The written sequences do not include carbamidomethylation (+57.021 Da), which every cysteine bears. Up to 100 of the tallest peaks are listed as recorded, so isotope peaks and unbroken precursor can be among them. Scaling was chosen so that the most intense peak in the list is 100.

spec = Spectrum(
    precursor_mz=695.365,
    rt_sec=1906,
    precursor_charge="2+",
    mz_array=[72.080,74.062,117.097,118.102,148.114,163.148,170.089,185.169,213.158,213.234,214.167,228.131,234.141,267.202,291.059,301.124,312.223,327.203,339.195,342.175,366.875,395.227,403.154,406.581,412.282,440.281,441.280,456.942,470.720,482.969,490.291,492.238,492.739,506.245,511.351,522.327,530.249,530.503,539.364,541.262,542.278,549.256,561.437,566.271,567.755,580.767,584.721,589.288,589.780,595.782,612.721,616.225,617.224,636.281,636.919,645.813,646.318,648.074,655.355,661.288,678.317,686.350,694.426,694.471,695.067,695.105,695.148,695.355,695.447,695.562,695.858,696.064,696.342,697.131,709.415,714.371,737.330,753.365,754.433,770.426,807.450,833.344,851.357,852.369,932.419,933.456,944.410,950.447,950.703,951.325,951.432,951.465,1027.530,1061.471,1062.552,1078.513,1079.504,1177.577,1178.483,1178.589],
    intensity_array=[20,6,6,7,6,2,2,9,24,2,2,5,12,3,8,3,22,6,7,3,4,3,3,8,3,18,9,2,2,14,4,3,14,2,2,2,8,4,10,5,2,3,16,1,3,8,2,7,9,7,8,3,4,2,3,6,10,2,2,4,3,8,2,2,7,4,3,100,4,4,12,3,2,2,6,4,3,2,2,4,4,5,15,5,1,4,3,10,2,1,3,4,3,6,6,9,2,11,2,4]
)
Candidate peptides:
* VLVQVNTSGEESK, firm, 99%
PTMs: none
Calculated mass: 1388.7147 Da
Explained intensity: 36%
Protein match: Pyridoxal phosphate homeostasis protein (L484_014173, W9RHF7)
Order not shown by the fragments: V1-L2, S12-K13
Peak annotations: [(213.158, "b2"), (312.223, "b3"), (72.080, "imm(V)"), (440.281, "b4"), (851.357, "y8"), (234.141, "y2"), (1177.577, "y11"), (539.364, "b5"), (950.447, "y9"), (185.169, "a2"), (441.280, "b4 isotope"), (1078.513, "y10"), (686.350, "precursor-18^2+"), (580.767, "y11-17^2+"), (589.288, "y11^2+"), (327.203, "int(VQV)"), (1061.471, "y10-17"), (852.369, "y8 isotope"), (1178.589, "y11 isotope"), (492.238, "y4"), (342.175, "int(QVN)"), (1027.530, "b10"), (549.256, "y5"), (737.330, "y7"), (636.281, "y6"), (754.433, "b7"), (522.327, "b5-17"), (932.419, "y9-18")]

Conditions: This one is from Morus alba. Sample conditions: material: suspension culture cells; extract: total protein, phenol extraction, tryptic digest; treatment: control (unelicited); time: 72 h. Proteins were cut into peptides with trypsin. The peptide ions were fragmented by CID; the mass spectrometer was 6550 iFunnel Q-TOF LC/MS.